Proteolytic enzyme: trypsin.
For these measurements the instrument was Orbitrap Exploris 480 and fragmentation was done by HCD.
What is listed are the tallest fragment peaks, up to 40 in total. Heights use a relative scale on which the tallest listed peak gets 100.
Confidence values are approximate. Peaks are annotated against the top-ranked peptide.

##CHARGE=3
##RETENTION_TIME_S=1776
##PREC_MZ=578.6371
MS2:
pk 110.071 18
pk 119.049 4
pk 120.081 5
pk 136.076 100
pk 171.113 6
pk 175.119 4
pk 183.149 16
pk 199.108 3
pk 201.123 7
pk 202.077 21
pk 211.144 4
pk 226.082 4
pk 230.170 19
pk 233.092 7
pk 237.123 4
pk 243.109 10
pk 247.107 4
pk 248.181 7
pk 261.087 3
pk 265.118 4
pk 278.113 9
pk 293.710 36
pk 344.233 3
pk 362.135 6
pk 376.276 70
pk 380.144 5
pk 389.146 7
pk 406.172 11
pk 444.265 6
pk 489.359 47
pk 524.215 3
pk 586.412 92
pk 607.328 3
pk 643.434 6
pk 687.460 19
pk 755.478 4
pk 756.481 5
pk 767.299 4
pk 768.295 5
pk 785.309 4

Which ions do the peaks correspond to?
[(376.276, "y1 +K(tmt)"), (489.359, "y2 +L"), (586.412, "y3 +P"), (293.710, "y3(2+)"), (687.460, "y4 +T"), (344.233, "y4(2+)"), (278.113, "b2 +YN"), (406.172, "b3 +Q"), (785.309, "b6 +YDT"), (261.087, "b2-NH3"), (389.146, "b3-NH3"), (767.299, "b6-H2O"), (171.113, "internal TP-CO"), (183.149, "internal PL-CO"), (199.108, "internal TP"), (201.123, "internal VT"), (211.144, "internal PL"), (237.123, "internal TY-CO"), (243.109, "internal NQ"), (247.107, "internal TY-H2O"), (265.118, "internal TY"), (362.135, "internal YDT-H2O"), (380.144, "internal YDT"), (136.076, "imm. Y"), (230.170, "intact tag")]

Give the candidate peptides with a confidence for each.
YNQYDTYVTPLK(tmt) - very high, 99%